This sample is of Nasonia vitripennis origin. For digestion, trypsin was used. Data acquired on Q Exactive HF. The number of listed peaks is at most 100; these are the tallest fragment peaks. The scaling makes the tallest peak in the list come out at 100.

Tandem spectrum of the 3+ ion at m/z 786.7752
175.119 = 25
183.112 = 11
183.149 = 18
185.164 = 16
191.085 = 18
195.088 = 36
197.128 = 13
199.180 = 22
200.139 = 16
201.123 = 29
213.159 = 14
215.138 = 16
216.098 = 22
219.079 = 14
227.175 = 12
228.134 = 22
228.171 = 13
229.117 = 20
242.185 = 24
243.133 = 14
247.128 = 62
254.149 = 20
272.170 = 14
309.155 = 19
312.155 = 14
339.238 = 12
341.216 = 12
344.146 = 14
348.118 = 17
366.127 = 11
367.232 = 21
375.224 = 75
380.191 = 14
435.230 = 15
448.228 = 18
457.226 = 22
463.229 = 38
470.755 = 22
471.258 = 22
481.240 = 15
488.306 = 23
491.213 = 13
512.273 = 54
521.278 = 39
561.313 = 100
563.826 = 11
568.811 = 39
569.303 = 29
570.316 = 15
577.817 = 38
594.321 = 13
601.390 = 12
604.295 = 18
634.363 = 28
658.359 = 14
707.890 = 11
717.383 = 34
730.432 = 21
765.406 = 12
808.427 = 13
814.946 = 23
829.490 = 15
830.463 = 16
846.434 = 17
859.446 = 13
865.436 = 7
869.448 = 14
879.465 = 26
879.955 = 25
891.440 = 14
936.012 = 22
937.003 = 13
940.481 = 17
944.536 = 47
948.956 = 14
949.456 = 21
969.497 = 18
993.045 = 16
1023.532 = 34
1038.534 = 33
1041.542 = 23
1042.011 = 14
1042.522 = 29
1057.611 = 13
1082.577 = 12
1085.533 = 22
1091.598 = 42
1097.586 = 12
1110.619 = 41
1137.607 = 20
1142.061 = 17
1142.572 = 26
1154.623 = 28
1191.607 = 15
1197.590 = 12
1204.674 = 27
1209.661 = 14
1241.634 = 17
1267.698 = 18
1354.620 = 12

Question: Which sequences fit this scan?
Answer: GHPGVIPPNATLIFDVELLKVE - confident

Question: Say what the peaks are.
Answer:
247.128: y2
375.224: y3
488.306: y4
601.390: y5
730.432: y6
829.490: y7
944.536: y8
1091.598: y9
1204.674: y10
195.088: b2
448.228: b5
561.313: b6
658.359: b7
869.448: b9
435.230: b9++
940.481: b10
470.755: b10++
1041.542: b11
521.278: b11++
1154.623: b12
577.817: b12++
1267.698: b13
634.363: b13++
707.890: b14++
765.406: b15++
814.946: b16++
879.465: b17++
936.012: b18++
229.117: y2-H2O
594.321: y10-NH3++
1023.532: b11-H2O
512.273: b11-H2O++
1137.607: b12-NH3
568.811: b12-H2O++
569.303: b12-NH3++
185.164: int(VI-CO)
197.128: int(TL-H2O)
199.180: int(LI-CO)
213.159: int(VI)
215.138: int(TL)
227.175: int(LI)
228.171: int(KV)
242.185: int(LK)
243.133: int(EL)
254.149: int(PGV)
309.155: int(PPN)
344.146: int(DVE)
367.232: int(PGVI)
380.191: int(PPNA)
457.226: int(DVEL)
481.240: int(PPNAT)
491.213: int(FDVE)
471.258: b10++ M+1

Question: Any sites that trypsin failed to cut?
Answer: Uncut after K20; total 1.

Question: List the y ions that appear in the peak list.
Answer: y2, y3, y4, y5, y6, y7, y8, y9 and y10.

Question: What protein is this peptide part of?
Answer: peptidylprolyl isomerase (100119136, A0A7M7HDK8), residues 87 to 108.